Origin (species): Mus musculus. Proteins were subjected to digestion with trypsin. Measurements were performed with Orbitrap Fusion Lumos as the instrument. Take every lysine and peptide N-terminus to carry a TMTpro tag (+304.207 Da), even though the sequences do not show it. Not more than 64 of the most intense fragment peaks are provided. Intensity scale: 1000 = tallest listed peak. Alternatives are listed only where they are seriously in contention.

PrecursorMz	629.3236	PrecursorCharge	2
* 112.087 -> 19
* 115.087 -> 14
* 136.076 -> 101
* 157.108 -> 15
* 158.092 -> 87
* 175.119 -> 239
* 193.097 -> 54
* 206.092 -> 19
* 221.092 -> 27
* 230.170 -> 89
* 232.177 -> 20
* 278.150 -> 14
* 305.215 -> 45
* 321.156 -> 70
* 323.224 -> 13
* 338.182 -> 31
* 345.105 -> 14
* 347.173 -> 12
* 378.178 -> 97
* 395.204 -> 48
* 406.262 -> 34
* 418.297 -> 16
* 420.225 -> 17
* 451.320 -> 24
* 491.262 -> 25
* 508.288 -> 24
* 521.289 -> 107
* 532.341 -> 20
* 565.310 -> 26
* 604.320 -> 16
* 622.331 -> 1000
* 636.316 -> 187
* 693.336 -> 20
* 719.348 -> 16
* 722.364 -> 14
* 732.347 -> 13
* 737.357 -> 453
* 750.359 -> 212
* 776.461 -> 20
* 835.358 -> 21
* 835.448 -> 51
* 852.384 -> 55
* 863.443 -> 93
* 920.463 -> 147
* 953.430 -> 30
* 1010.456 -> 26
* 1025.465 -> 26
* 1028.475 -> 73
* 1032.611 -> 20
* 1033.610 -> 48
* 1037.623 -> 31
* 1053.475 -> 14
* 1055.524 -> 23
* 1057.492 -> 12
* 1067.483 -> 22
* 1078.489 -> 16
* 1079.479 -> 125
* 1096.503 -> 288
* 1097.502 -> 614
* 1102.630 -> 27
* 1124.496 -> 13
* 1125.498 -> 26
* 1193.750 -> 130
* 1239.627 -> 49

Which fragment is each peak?
175.119 -> y1 +R; 338.182 -> y2 +Y; 395.204 -> y3 +G; 508.288 -> y4 +L; 565.310 -> y5 +G; 622.331 -> y6 +G; 737.357 -> y7 +N[Deamidated]; 852.384 -> y8 +D; 406.262 -> b1 +T; 521.289 -> b2 +D; 636.316 -> b3 +N[Deamidated]; 693.336 -> b4 +G; 750.359 -> b5 +G; 863.443 -> b6 +L; 920.463 -> b7 +G; 157.108 -> y1-H2O; 158.092 -> y1-NH3; 321.156 -> y2-NH3; 378.178 -> y3-NH3; 491.262 -> y4-NH3; 835.358 -> y8-NH3; 732.347 -> b5-H2O; 722.364 -> a5; 835.448 -> a6; 193.097 -> int. GY-CO; 221.092 -> int. GY; 345.105 -> int. DN[Deamidated]GG; 112.087 -> Imm-R-NH3; 136.076 -> Imm-Y; 305.215 -> whole tag

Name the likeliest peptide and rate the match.
TDN[Deamidated]GGLGYR
P(correct): 99%

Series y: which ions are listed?
y1, y2, y3, y4, y5, y6, y7 and y8.

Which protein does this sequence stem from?
Low-density lipoprotein receptor-related protein 2 (Lrp2, A2ARV4), residues 679 to 687.